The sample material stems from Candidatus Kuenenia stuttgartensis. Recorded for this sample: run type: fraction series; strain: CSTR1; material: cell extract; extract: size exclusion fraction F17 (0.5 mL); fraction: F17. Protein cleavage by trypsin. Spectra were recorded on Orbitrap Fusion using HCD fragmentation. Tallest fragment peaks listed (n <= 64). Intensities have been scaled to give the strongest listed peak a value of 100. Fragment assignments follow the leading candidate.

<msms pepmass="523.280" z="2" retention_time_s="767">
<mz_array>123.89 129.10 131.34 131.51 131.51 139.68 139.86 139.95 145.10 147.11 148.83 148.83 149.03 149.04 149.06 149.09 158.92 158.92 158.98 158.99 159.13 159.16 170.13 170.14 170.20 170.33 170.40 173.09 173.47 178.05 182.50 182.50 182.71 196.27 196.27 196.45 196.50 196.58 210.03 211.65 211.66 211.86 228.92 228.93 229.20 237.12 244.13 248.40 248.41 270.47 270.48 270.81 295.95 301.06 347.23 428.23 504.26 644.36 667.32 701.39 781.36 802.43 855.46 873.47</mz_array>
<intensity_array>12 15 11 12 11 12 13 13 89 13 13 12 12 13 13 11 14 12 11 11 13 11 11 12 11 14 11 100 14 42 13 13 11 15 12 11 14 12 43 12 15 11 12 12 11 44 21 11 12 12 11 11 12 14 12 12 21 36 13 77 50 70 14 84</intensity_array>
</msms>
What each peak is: y1-H2O at 129.10, a2 at 145.10, y1 at 147.11, b2 at 173.09, b3 at 244.13, y3 at 347.23, y9-H2O++ at 428.23, y6 at 644.36, y7 at 701.39, y8 at 802.43, y9-H2O at 855.46, y9 at 873.47
Best candidate: TAATGPAETVK - almost certain
Backbone bonds with an ion: 6 of 10
Protein: Putative superoxide reductase (KsCSTR_48350, Q1PVQ5)
Location: 12-22
Specificity: one end was not made by the enzyme